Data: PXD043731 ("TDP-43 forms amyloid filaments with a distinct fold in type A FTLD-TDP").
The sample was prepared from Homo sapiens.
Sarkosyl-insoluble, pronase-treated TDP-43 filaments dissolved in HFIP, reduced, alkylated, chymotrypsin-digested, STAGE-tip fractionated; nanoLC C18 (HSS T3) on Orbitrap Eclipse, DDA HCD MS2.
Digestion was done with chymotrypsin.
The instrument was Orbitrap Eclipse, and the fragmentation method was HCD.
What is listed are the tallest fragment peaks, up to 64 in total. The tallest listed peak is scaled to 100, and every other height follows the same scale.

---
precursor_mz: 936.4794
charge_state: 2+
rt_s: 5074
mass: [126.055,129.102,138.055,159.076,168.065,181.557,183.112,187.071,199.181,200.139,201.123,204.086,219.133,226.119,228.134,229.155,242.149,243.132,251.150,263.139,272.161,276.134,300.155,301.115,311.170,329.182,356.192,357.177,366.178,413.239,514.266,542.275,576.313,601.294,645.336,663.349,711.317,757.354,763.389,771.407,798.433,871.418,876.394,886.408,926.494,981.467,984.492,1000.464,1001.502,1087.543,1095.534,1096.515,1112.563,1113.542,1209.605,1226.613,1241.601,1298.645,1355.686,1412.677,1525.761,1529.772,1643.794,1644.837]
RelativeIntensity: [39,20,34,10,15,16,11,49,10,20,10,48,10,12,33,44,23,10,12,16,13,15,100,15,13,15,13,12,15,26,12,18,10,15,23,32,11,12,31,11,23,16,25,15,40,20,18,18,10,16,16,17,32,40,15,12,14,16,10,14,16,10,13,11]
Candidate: HIDPLSPPETSQNLNPL [0.99]
Modifications: none | Chemical formula: C82H130N22O28 | Monoisotopic mass: 1870.9425 Da | Error: +0.9 ppm | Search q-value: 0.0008 | Stretches of unproven order: H1-I2, P4-L5, P8-T10, S11-L14, P16-L17
Fragment assignments: 229.16 y2, 1112.56 y10, 1209.61 y11, 251.15 b2, 366.18 b3, 576.31 b5, 663.35 b6, 1087.54 b10, 1529.77 b14, 1643.79 b15, 1095.53 y10-NH3, 645.34 b6-H2O
Likely interfering peptide: DALLEGKAQWGENLQVT (2+), giving 187.07 b2, 219.13 y2, 300.16 b3, 413.24 b4, 798.43 b8, 926.49 b9, 1298.65 b12, 1412.68 b13, 1525.76 b14